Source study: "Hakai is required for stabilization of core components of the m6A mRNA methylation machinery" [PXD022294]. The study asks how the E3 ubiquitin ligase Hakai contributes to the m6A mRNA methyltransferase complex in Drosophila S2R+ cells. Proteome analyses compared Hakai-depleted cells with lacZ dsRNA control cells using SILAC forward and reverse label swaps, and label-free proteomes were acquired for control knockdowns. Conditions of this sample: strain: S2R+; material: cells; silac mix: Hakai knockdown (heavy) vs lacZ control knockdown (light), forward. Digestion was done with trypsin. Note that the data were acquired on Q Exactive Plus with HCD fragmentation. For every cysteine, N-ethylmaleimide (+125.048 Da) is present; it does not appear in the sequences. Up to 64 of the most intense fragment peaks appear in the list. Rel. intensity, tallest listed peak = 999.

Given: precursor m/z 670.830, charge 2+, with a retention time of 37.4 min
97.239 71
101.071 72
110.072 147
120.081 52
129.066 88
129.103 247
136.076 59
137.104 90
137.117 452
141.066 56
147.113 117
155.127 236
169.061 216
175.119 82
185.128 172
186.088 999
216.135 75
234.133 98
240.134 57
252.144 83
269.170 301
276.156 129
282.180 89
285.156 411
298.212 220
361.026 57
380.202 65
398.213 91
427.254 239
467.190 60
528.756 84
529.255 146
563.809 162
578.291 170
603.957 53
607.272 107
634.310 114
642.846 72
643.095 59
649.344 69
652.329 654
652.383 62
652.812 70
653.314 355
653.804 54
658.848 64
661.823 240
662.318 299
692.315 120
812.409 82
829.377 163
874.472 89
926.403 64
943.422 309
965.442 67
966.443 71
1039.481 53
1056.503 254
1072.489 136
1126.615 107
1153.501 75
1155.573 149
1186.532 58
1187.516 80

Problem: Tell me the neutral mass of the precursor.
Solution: Applying (m/z − 1.00728) × 2 yields 1339.645 Da.

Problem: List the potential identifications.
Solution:
1. GQVLNHYMENK(+8.01): 99%

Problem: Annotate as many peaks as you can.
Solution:
ion	m/z
y1	155.127
y2	269.170
y3	398.213
y4	529.255
y5	692.315
y6	829.377
y7	943.422
y8	1056.503
y8++	528.756
y9	1155.573
y9++	578.291
b2	186.088
b3	285.156
b6	649.344
b7	812.409
b9	1072.489
b10	1186.532
y1-H2O	137.117
y2-NH3	252.144
y3-H2O	380.202
y8-NH3	1039.481
b2-NH3	169.061
precursor-H2O++	661.823
precursor-NH3++	662.318
imm. Q	101.071
imm. H	110.072
imm. Y	136.076

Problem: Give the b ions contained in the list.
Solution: b2, b3, b6, b7, b9 and b10.

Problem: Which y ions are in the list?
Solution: y1, y2, y3, y4, y5, y6, y7, y8 and y9.

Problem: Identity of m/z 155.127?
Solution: m/z 155.127 represents y1, namely the last residue (K), charge 1+.

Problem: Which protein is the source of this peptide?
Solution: LD42724p (Pi3K21B, O18683), residues 256 to 266.